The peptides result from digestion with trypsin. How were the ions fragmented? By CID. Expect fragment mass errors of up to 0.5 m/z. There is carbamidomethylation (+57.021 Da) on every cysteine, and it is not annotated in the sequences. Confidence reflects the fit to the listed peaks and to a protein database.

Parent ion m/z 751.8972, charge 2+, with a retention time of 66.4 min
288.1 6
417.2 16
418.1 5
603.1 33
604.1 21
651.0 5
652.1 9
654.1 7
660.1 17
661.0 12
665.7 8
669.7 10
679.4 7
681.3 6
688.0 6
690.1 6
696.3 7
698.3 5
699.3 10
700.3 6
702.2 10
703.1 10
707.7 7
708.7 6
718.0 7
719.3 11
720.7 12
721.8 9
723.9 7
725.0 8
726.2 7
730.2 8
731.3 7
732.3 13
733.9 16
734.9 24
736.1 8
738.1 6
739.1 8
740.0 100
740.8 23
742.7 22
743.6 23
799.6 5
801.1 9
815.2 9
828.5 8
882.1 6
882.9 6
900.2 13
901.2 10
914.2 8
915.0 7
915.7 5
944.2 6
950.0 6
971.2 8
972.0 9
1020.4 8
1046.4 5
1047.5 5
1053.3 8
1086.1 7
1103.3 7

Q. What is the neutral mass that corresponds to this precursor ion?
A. In daltons, 1501.780, from (m/z − 1.00728) × 2.

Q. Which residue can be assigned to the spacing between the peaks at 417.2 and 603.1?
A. Difference 185.9, in line with tryptophan (W) (residue mass 186.1).

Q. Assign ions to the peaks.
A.
603.1	y4
742.7	precursor-H2O++
660.1	a7 or y11++
417.2	y3
900.2	b9
702.2	y5
815.2	y6
801.1	b8
288.1	y2
944.2	y7
688.0	b7
418.1	y3 isotope

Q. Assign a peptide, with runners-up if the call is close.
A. {"ALSEGTELVWELR": 0.99}

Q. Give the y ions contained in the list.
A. y2, y3, y4, y5, y6 and y7.

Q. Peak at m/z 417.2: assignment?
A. m/z: 417.2 | Ion: y3 | Description: the last 3 residues (ELR), charge 1+

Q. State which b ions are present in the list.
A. b7, b8 and b9.

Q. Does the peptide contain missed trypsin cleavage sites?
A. Missed sites: 0.